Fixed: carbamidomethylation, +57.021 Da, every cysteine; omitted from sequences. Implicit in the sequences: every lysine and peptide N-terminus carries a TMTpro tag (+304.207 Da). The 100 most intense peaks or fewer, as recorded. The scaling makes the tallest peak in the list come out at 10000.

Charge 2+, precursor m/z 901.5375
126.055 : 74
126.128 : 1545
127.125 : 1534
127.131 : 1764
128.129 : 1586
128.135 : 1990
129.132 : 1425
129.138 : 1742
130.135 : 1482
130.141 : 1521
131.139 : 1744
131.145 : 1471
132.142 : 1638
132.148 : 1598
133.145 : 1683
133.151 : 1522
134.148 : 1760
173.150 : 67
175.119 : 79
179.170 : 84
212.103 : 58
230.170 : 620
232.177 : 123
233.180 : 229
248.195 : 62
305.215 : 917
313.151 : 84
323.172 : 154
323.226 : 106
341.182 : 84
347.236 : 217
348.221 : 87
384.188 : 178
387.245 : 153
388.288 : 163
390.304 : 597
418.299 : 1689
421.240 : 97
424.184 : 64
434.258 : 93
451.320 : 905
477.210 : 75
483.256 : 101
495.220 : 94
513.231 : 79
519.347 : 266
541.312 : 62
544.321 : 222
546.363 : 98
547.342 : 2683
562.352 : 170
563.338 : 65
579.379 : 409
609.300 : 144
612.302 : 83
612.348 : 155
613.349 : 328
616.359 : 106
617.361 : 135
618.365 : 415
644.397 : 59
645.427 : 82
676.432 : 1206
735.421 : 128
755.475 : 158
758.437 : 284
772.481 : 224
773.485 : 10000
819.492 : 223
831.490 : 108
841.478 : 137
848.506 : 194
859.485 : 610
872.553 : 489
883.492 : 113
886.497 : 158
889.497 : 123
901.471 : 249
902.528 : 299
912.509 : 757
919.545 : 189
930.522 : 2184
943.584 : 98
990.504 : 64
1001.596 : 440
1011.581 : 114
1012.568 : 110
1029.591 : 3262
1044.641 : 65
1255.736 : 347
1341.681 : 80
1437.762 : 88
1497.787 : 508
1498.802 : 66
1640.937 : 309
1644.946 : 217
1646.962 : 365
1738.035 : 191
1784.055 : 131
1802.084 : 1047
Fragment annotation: reporter ion (126.128), reporter ion (127.125), reporter ion (127.131), reporter ion (128.129), reporter ion (128.135), reporter ion (129.132), reporter ion (129.138), reporter ion (130.135), reporter ion (130.141), reporter ion (131.139), reporter ion (131.145), reporter ion (132.142), reporter ion (132.148), reporter ion (133.145), reporter ion (133.151), reporter ion (134.148), internal-PN (212.103), tag ion (305.215), internal-PNT (313.151), internal-PPQ (323.172), internal-PNTA (384.188), a_1 (390.304), b_1 (418.299), y_1 (451.320), internal-PNTAV (483.256), a_2 (519.347), b_2 (547.342), y_2-NH3 (562.352), y_2 (579.379), b_3 (644.397), y_3 (676.432), y_4-H2O (755.475), b_4 (758.437), y_4 (773.485), a_5 (831.490), b_5-H2O (841.478), b_5 (859.485), y_5 (872.553), a_6 (902.528), b_6-H2O (912.509), b_6 (930.522), y_6 (943.584), a_7 (1001.596), b_7-H2O (1011.581), b_7-NH3 (1012.568), b_7 (1029.591), y_7 (1044.641), y_9 (1255.736)
Proposed peptide: IEPNTAVPPQK
ID confidence: 99%
Next best: n/a
Molecular formula: C69[13C]14H138N16[15N]4O23
Calculated monoisotopic mass: 1801.0595 Da
Mass error: +0.5 ppm
Share of listed intensity explained: 86%
Bonds covered: 10 of 10
Source protein: Presequence protease, mitochondrial (PITRM1, A0A9F5J351)
Residues: 195-205
Protein's organism: Python bivittatus
Measured neutral mass: 1801.060 Da
Order taken from the database: none

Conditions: Sampled organism(s): Python bivittatus. Experimental condition: material: heart ventricle tissue; mixed: pooled feeding timepoints (TMT multiplex). Protease: trypsin. The instrument in this experiment was Q Exactive HF-X. Peaks come from MaxQuant's processed lists, in which most multiply charged fragments are given as 1+.